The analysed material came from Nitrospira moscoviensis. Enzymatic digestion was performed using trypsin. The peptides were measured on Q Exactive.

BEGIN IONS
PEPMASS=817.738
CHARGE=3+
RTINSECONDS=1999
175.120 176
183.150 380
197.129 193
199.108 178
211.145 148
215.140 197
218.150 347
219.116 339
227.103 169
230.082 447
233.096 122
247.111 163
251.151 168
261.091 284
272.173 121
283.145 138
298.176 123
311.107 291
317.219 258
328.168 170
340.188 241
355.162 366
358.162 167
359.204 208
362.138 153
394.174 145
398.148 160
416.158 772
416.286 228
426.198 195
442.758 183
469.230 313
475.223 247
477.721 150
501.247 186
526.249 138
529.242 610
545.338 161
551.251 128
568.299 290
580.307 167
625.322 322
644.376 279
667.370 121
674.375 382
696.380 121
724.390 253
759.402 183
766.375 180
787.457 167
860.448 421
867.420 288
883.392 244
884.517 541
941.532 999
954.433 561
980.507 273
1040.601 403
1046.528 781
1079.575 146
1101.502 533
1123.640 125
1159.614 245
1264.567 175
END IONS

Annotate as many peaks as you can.
y2 (218.150), y3 (317.219), y4 (416.286), y6 (674.375), y7 (787.457), y8 (884.517), y8 2+ (442.758), y9 (941.532), y10 (1040.601), b3 (416.158), b4 (529.242), b7 (883.392), b8 (954.433), b8 2+ (477.721), b9 (1101.502), b9 2+ (551.251), b10 (1264.567), y11-CH4SO (1123.640), b2-H2O (261.091), b3-H2O (398.148), a4 (501.247), internal LP-CO (183.150), internal PE-CO (199.108), internal LP (211.145), internal AF (219.116), internal PE (227.103), internal M[Oxidation]V (247.111), internal HL (251.151), internal YM[Oxidation] (311.107), internal LPE (340.188), internal PEQ (355.162), internal EEV (358.162), internal PEQA (426.198), internal PIEE (469.230), internal PIEEV (568.299), internal PIEEVV (667.370)

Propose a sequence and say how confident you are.
YDHLPEQAFYM[Oxidation]VGPIEEVVAK (confidence 0.99)

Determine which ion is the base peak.
Ion y9 is the peak at m/z 941.532: the last 9 residues (GPIEEVVAK), charge 1+.

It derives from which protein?
ATP synthase subunit beta (atpD, A0A0K2G7Z8), residues 452 to 472.

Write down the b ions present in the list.
b3, b4, b7, b8, b9 and b10.